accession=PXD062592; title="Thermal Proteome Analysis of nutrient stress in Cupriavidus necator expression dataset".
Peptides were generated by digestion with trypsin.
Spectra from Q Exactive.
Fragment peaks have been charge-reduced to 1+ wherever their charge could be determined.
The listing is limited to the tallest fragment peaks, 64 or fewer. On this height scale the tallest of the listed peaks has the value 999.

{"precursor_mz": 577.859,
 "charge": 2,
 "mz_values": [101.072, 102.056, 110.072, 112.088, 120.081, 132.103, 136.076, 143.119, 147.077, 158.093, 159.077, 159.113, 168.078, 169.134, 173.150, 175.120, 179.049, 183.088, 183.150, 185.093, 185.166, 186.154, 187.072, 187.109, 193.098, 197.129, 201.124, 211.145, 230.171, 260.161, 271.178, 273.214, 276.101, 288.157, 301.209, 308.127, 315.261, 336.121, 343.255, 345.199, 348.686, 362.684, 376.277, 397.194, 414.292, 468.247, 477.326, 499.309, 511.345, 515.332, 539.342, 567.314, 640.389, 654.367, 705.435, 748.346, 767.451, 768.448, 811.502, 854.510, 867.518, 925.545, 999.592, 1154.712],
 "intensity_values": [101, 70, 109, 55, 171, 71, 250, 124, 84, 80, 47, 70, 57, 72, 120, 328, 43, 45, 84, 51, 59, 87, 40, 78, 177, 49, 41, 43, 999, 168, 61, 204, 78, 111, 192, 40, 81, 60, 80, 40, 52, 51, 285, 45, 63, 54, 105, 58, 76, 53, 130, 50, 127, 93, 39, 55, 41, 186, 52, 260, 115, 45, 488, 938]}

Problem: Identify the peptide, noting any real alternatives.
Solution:
1) (tmt)-APIEQVIR (99%)

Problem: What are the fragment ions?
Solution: 101.072 Q immonium, 102.056 E immonium, 112.088 R-17 immonium, 158.093 y1-17, 175.120 y1, 230.171 tag ion, 271.178 y2-17, 273.214 a1, 301.209 b1, 468.247 internal-PIEQ, 511.345 b3, 515.332 y4, 567.314 internal-PIEQV, 640.389 b4, 768.448 b5, 854.510 y7, 867.518 b6, 1154.712 precursor

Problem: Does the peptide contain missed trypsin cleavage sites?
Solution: None.

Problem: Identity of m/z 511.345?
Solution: m/z 511.345, ion b3, the first 3 residues (API), charge 1+.